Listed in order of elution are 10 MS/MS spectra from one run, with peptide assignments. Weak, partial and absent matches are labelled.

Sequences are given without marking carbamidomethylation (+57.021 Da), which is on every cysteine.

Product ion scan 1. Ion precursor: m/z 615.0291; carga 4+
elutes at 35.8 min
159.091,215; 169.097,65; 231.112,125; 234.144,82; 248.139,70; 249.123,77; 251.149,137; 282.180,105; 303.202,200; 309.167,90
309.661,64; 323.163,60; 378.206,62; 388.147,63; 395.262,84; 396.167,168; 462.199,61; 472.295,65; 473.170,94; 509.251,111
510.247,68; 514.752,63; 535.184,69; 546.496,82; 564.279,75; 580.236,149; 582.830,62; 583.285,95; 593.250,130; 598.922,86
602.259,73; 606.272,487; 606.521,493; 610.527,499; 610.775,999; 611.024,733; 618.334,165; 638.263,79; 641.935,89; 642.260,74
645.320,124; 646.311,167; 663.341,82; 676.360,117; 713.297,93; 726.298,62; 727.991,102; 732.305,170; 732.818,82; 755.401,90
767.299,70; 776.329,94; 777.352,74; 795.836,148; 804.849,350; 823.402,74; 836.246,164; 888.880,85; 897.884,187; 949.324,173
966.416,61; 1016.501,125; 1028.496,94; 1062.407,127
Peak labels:
y(3)	303.202
y(6)	618.334
y(7)	755.401
y(7) 2+	378.206
y(10)	1028.496
y(10) 2+	514.752
y(11) 2+	583.285
y(14) 2+	732.818
y(15) 2+	776.329
y(16) 2+	804.849
y(17) 2+	897.884
y(17) 3+	598.922
y(18) 2+	966.416
y(20) 3+	727.991
b(5)	663.341
y(16)-H2O 2+	795.836
y(17)-H2O 2+	888.880
b(3)-NH3	396.167
b(4)-NH3	509.251
b(5)-H2O	645.320
b(5)-NH3	646.311
b(5)-H2O 2+	323.163
b(11)-NH3 2+	638.263
a(2)	248.139
precursor-H2O 4+	610.527
precursor-NH3 4+	610.775
internal-HL	251.149
imm. W	159.091
precursor-NH3 4+ iso1	611.024
Top hit: QFHLHWGSSD[-18.0106]DHGSEHTVDGVK (confidence 35%); QFHLHWGSSDD[-18.0106]HGSEHTVDGVK (confidence 35%); QFHLHWGSS[-18.0106]DDHGSEHTVDGVK (confidence 20%)
Same sequence; the site is what is uncertain.
Species: Mus musculus

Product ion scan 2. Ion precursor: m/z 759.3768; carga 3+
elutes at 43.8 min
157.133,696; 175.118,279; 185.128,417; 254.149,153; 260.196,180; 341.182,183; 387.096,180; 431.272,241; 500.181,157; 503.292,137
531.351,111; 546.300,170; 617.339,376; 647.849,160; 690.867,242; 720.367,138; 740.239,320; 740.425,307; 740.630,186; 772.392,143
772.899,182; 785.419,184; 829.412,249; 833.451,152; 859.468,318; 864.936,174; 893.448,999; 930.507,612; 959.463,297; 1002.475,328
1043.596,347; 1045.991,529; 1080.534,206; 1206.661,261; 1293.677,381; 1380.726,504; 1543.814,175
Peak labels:
y(1)	175.118
y(3)	431.272
y(4)	546.300
y(5)	617.339
y(6)	859.468
y(7)	930.507
y(8)	1043.596
y(9)	1206.661
y(10)	1293.677
y(11)	1380.726
y(11) 2+	690.867
y(12)	1543.814
y(12) 2+	772.392
y(13) 2+	829.412
y(14) 2+	864.936
y(15) 2+	893.448
y(17) 2+	1002.475
y(18) 2+	1045.991
b(2)	185.128
b(3)-H2O	254.149
b(4)-H2O	341.182
a(2)	157.133
y(12) 2+ iso1	772.899
Top hit: ALSSMGANYSSYLAK[+114.0429]ADQKR at M+1 (confidence 99%)
Share of listed intensity explained: 75% | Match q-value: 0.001 | Species: Mus musculus | Residues whose order the peaks leave open: A1-L2, S4-M5, Q18-K19

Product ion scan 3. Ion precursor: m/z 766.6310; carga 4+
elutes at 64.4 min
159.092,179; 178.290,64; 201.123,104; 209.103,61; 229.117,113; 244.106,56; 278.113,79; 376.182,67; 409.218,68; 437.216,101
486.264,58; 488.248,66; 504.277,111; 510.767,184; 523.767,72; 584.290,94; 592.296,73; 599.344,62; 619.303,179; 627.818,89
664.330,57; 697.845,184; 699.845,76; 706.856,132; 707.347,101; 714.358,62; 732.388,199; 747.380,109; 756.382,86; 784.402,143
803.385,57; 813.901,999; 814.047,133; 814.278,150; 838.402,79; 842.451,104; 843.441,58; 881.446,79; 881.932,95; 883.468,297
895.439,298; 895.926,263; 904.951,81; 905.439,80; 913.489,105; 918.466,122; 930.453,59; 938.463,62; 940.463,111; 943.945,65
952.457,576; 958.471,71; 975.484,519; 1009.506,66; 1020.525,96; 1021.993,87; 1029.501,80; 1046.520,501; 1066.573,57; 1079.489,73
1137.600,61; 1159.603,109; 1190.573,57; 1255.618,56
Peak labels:
y(3)	504.277
y(4)	619.303
y(5)	732.388
y(6)	918.466
y(7)	975.484
y(7) 2+	488.248
y(8)	1046.520
y(8) 2+	523.767
y(9)	1159.603
y(15) 2+	904.951
y(16) 2+	940.463
y(17) 2+	1021.993
b(2)	229.117
b(4)	437.216
b(5)	584.290
b(7)	784.402
b(8)	883.468
b(9)	1020.525
b(9) 2+	510.767
b(10) 2+	592.296
b(11) 2+	627.818
b(13) 2+	706.856
b(14) 2+	756.382
b(15) 2+	813.901
b(16) 2+	895.439
b(17) 2+	952.457
y(3)-H2O	486.264
y(7)-NH3	958.471
y(8)-NH3	1029.501
y(15)-H2O 2+	895.926
b(13)-H2O 2+	697.845
b(14)-H2O 2+	747.380
b(17)-NH3 2+	943.945
a(2)	201.123
a(4)	409.218
internal-AH	209.103
internal-YN	278.113
imm. W	159.092
Top hit: VEAHFSLVHYAGTVDYNIAGWLDK[+114.0429]N[+0.9840]K at M+1 (confidence 90%)
Share of listed intensity explained: 77% | Species: Mus musculus | Residues whose order the peaks leave open: V1-E2, A3-H4, S6-L7, G12-T13, K24-K26

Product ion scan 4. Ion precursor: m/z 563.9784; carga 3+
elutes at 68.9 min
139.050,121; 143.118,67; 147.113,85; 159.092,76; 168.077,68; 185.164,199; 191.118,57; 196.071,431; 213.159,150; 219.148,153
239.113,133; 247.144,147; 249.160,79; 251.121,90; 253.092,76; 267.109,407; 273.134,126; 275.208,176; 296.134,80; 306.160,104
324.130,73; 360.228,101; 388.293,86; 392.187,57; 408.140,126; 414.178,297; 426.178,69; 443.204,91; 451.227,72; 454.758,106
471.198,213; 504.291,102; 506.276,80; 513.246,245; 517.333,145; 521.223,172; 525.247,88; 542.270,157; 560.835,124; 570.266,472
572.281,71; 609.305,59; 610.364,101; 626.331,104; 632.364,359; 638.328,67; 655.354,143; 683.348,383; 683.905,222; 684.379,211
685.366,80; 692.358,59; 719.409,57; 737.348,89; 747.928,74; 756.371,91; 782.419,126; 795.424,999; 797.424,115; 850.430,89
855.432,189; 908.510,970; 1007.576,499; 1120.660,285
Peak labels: no assignments
Top hit: none found

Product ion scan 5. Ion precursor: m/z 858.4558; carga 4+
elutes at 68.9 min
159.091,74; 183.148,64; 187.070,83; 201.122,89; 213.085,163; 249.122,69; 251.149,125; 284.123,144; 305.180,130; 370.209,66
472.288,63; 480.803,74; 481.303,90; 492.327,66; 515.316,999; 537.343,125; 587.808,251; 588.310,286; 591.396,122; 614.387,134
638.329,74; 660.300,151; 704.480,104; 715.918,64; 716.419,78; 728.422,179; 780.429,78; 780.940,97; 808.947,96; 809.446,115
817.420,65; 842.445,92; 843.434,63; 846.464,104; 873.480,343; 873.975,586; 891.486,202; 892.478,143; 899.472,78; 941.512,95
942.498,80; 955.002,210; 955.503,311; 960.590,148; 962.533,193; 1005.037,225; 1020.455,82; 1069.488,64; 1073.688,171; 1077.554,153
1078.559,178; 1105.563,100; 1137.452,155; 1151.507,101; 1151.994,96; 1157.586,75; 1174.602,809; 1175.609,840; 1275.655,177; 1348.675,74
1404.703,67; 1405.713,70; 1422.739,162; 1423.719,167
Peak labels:
y(3)	305.180
y(5)	515.316
y(6)	614.387
y(7)	728.422
y(8)	891.486
y(9)	962.533
y(10)	1077.554
y(11)	1174.602
y(11) 2+	587.808
y(12)	1275.655
y(12) 2+	638.329
y(13)	1422.739
b(2)	251.149
b(4)	492.327
b(5)	591.396
b(6)	704.480
b(9)	960.590
b(9) 2+	480.803
b(10)	1073.688
b(10) 2+	537.343
b(13) 2+	715.918
b(14) 2+	780.429
b(15) 2+	808.947
b(16) 2+	873.480
b(17) 2+	955.002
y(2)-NH3	201.122
y(11)-NH3	1157.586
y(13)-H2O	1404.703
y(13)-NH3	1405.713
b(9)-NH3 2+	472.288
internal-EG	187.070
internal-PD	213.085
internal-FT	249.122
internal-PDA	284.123
internal-IANA	370.209
internal-PDAYNV	660.300
b(9) 2+ iso1	481.303
y(11) 2+ iso1	588.310
b(13) 2+ iso1	716.419
b(15) 2+ iso1	809.446
b(16) 2+ iso1	873.975
b(17) 2+ iso1	955.503
y(10) iso1	1078.559
y(11) iso1	1175.609
Top hit: IHKLVIANALIEDEGEYVFTPDAYNVPLSAK at M+1 (confidence 99%)
Share of listed intensity explained: 81% | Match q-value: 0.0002 | Species: Mus musculus | Residues whose order the peaks leave open: I1-H2, K3-L4, A7-A9, I11-D13, P27-L28, S29-K31

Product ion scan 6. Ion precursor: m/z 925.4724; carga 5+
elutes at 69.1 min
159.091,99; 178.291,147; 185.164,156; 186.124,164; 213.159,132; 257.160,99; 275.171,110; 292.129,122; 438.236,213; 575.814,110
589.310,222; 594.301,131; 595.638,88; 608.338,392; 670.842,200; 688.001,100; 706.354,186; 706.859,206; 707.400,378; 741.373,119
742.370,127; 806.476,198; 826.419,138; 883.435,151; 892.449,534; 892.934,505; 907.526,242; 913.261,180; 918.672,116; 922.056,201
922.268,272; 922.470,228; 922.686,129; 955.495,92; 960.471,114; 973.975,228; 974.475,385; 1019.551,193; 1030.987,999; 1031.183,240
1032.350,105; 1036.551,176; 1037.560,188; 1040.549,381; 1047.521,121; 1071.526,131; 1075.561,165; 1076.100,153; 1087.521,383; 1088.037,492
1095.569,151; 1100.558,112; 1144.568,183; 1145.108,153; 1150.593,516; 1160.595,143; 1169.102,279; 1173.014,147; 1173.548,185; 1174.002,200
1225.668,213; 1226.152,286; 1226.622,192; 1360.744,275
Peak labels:
y(2)	275.171
y(3)	438.236
y(5)	608.338
y(6)	707.400
y(7)	806.476
y(8)	907.526
y(9)	1036.551
y(10)	1150.593
y(10) 2+	575.814
y(12)	1360.744
y(2)-H2O	257.160
y(9)-NH3	1019.551
internal-YAG	292.129
imm. W	159.091
y(9) iso1	1037.560
Top hit: QEAHFSLVHYAGTVDYNIMGWLEKNK[+114.0429]DPLNETVVGLYQK at M+2 (confidence 30%); QEAHFSLVHYAGTVDYNIMGWLEK[+114.0429]NKDPLNETVVGLYQK at M+2 (confidence 25%)
Same sequence; the site is what is uncertain.

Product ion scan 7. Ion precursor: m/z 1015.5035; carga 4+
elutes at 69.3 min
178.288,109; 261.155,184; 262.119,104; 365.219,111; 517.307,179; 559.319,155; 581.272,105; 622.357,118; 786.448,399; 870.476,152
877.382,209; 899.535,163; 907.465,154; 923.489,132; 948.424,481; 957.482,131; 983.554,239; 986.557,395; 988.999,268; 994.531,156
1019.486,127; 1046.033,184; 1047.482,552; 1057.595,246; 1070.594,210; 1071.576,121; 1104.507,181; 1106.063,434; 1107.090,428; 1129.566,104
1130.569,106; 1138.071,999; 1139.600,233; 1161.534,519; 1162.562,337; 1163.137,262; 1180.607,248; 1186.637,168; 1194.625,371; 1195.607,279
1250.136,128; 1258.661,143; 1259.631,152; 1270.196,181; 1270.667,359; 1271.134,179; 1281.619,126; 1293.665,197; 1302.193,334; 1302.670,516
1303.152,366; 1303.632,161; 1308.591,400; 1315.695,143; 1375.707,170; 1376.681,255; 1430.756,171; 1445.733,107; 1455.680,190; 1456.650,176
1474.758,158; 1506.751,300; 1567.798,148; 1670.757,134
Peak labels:
y(4)	517.307
y(7)	923.489
y(8)	994.531
y(9)	1180.607
y(11)	1430.756
y(12)	1567.798
y(14) 2+	907.465
y(15) 2+	988.999
y(18) 2+	1138.071
y(19) 2+	1194.625
y(20) 2+	1258.661
y(22) 2+	1375.707
b(7)	877.382
b(8)	948.424
b(9)	1047.482
b(10)	1104.507
b(11)	1161.534
b(11) 2+	581.272
b(12)	1308.591
b(13)	1455.680
b(15)	1670.757
y(18)-NH3 2+	1129.566
y(20)-NH3 2+	1250.136
y(21)-NH3 2+	1293.665
a(9)	1019.486
internal-GGF	262.119
Top hit: FRQDSNEAVGGFFSQIGQLYM[+15.9949]VHHLWAYKDLQTR at M+1 (confidence 95%)
Share of listed intensity explained: 43% | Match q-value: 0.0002 | Species: Mus musculus | Residues whose order the peaks leave open: F1-E7, G17-L19, M21-V22, H24-L25, Y28-D30, L31-R34

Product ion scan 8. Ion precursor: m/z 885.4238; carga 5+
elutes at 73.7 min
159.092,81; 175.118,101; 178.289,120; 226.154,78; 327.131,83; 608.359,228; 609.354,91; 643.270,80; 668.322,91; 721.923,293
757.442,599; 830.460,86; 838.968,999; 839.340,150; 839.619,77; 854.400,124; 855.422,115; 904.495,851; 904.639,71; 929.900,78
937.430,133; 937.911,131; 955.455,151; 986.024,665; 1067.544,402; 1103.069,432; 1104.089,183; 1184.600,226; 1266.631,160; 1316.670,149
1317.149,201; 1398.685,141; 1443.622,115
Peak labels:
y(1)	175.118
y(10) 2+	608.359
y(12) 2+	721.923
y(13) 2+	757.442
y(14) 2+	838.968
y(15) 2+	904.495
y(16) 2+	986.024
y(17) 2+	1067.544
y(18) 2+	1103.069
y(19) 2+	1184.600
y(21) 2+	1316.670
b(6)	668.322
b(7)	854.400
b(8)	955.455
b(12)	1443.622
y(14)-NH3 2+	830.460
b(8)-H2O	937.430
b(16)-NH3 2+	937.911
internal-PK	226.154
internal-YY	327.131
internal-PEEWT	643.270
imm. W	159.092
Top hit: SPKPEEWTMENNPSYTYYAYYMYANITVLNSLRKER at M+1 (confidence 90%)
Share of listed intensity explained: 81% | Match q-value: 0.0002 | Species: Mus musculus | Residues whose order the peaks leave open: S1-E6, M9-N12, P13-Y15, T16-Y17, N25-I26, T27-E35

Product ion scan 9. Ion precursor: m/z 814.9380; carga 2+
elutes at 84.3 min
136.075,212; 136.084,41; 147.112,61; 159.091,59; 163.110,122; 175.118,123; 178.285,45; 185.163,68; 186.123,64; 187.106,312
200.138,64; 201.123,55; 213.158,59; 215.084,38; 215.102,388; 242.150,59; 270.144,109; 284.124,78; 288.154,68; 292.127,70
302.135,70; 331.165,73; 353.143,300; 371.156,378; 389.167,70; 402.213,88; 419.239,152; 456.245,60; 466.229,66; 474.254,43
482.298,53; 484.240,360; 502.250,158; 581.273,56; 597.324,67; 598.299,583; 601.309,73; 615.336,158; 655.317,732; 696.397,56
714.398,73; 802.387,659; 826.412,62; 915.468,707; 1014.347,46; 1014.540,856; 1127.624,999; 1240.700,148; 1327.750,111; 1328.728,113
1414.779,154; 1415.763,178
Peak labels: no assignments
Top hit: unidentified

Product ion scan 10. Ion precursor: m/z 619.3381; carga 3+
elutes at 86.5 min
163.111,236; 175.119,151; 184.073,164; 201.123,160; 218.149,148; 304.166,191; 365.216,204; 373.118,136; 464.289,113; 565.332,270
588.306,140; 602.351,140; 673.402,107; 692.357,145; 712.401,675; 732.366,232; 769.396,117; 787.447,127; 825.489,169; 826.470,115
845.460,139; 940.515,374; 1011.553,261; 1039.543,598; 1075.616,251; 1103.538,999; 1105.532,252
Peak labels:
y(2)	218.149
y(3)	365.216
y(4)	464.289
y(5)	565.332
y(6)	712.401
y(7)	825.489
y(8)	940.515
y(9)	1011.553
b(2)	304.166
b(7)	732.366
b(8)	845.460
y(2)-NH3	201.123
Top hit: IW[+3.9949]ISNGGLADIFTVFAK (confidence 90%)
Share of listed intensity explained: 44% | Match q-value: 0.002 | Species: Mus musculus | Residues whose order the peaks leave open: I1-W2, I3-G7, A16-K17

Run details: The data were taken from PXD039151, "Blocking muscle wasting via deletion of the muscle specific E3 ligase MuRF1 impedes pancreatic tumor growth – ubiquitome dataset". The sample was taken from Mus musculus. Conditions of this sample: material: tibialis anterior muscle (pooled); extract: diGly (K-ε-GG) ubiquitin remnant peptide enrichment. Protein cleavage by trypsin. The mass spectrometer used was Orbitrap Fusion Lumos, with HCD as the fragmentation method.